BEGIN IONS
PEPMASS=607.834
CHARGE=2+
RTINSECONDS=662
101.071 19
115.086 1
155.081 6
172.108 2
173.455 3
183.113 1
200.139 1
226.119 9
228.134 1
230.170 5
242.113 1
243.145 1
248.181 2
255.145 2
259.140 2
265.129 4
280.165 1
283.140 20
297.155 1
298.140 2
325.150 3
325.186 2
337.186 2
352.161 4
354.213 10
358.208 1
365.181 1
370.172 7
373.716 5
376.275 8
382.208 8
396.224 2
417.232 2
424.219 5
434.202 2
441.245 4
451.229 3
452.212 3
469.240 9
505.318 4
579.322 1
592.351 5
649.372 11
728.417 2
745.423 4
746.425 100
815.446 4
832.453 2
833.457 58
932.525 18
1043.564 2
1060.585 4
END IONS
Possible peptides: {"GPQVSPGSEK(tmt)": 0.99}
Formula: C49[13C]4H88N13[15N]O18; Calculated mass: 1213.6506 Da; Backbone bonds with an ion: 9 of 9; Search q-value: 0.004; Source protein: Sperm acrosome-associated protein 7 (SPACA7, Q96KW9); Measured neutral mass: 1213.653 Da; Order not fixed by the main ion series: none
Explained peaks: 746.425 = y5 | 833.457 = y6 | 283.140 = b3 | 101.071 = immonium Q | 932.525 = y7 | 649.372 = y4 | 354.213 = a4 | 226.119 = internal PQ | 469.240 = b5 | 376.275 = y1 | 382.208 = b4 | 155.081 = b2 | 373.716 = y5(2+) | 592.351 = y3 | 230.170 = cleaved tag | 265.129 = b3-H2O | 505.318 = y2 | 815.446 = y6-H2O | 441.245 = a5 | 1060.585 = y8 | 452.212 = b5-NH3 | 451.229 = b5-H2O | 728.417 = y5-H2O | 417.232 = y6(2+) | 325.186 = internal PQV | 1043.564 = y8-NH3 | 255.145 = a3 | 365.181 = b4-NH3 | 228.134 = internal QV | 579.322 = y9(2+) | 242.113 = internal SPG | 200.139 = internal QV-CO

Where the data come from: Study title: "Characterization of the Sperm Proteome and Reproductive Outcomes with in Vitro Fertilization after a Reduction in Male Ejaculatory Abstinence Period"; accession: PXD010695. The sample analysed here came from Homo sapiens. Sample details: material: sperm from semen; clinical group: normal. Protease: trypsin. Instrument = Orbitrap Fusion; fragmentation = HCD.